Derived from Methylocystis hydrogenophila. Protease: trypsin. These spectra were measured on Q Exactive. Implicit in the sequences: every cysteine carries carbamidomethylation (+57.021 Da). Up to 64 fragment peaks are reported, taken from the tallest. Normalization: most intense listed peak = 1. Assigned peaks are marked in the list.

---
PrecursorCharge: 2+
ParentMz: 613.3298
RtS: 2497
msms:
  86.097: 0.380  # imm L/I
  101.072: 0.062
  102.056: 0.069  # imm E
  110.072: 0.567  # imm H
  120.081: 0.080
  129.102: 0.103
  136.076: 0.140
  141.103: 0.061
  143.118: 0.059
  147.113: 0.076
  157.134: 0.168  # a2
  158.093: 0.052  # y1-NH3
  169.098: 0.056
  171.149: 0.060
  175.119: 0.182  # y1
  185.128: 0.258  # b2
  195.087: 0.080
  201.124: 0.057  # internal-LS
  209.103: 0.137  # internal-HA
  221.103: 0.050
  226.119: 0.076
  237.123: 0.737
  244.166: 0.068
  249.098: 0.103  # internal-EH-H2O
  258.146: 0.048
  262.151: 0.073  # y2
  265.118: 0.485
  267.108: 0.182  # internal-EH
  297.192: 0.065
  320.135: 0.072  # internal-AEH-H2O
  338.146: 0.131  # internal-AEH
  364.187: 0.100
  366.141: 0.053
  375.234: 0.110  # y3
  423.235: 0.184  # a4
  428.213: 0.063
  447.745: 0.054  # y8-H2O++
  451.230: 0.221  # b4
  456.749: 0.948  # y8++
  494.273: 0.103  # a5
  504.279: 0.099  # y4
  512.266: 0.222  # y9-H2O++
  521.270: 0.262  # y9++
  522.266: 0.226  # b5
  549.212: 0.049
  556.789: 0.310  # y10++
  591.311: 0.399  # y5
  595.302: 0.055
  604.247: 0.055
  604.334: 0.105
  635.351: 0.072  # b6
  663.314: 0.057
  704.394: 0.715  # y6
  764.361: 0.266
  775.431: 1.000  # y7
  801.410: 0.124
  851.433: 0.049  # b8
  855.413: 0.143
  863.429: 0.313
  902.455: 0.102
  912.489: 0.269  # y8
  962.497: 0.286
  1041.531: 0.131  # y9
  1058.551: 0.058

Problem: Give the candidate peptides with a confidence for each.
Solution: LAEHALSELSR
Confidence: 99%

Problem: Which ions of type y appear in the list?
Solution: y1, y2, y3, y4, y5, y6, y7, y8, y9 and y10.

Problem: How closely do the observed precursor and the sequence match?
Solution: The expected m/z is 613.3304, making the error -1.0 ppm.

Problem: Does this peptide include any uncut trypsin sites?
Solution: No site was missed.